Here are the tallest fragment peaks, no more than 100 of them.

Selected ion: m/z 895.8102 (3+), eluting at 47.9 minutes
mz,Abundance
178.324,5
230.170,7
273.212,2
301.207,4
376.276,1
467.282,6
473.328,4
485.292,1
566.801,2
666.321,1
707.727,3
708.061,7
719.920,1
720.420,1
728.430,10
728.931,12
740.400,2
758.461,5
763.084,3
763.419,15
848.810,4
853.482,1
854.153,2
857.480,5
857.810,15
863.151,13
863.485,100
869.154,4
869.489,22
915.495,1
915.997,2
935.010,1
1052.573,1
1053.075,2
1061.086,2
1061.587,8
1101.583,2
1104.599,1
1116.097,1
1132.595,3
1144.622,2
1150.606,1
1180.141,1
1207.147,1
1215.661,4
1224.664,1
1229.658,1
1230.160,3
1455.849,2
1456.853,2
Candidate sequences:
  [TMT6plex]-APS[Phospho]PREPGEPPLFSRPSTPK[TMT6plex] (fairly confident)
Modifications: a TMT 6/10/11-plex tag on the N-terminus, phosphorylation on S3 and a TMT 6/10/11-plex tag on K20
Elemental formula: C112[13C]8H192N29[15N]2O36P
Precursor error: -0.2 ppm
Share of listed intensity explained: 32%
Backbone bonds with an ion: 6 of 19
Protein match: Striated muscle-specific serine/threonine-protein kinase (Speg, Q62407)
Position in protein: 529-548
Measured neutral mass: 2684.409 Da
Order taken from the database: P2-S3, P4-E9, P10-R15, P16-T18
Fragment annotation:
ion	m/z
parent-H3PO4+++	863.15
y11++ isotope	728.93
y11++	728.43
cleaved tag	230.17
y17+++ isotope	708.06
b3-H3PO4	467.28
y5	758.46
y2	473.33
b1	301.21
y17+++	707.73
b9-H3PO4	1132.60
y17++	1061.09
b15-H3PO4++ isotope	916.00
b9-H3PO4++	566.80
y17-NH3++ isotope	1053.08
y11 isotope	1456.85
a1	273.21
y11	1455.85
b10-H3PO4	1229.66
y11-NH3++ isotope	720.42
y11-NH3++	719.92
y1	376.28
y17-NH3++	1052.57
b15-H3PO4++	915.50

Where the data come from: The sample material stems from Mus musculus. Sample conditions: strain: C57BL/6J; material: quadriceps muscle; extract: TiO2 phosphopeptide enrichment (acetyl-lysine flow-through); sex: male; mixed groups: young, aged, aged + Corylin, pooled reference. Proteins were proteolysed with trypsin. Acquisition was done on Orbitrap Fusion Lumos.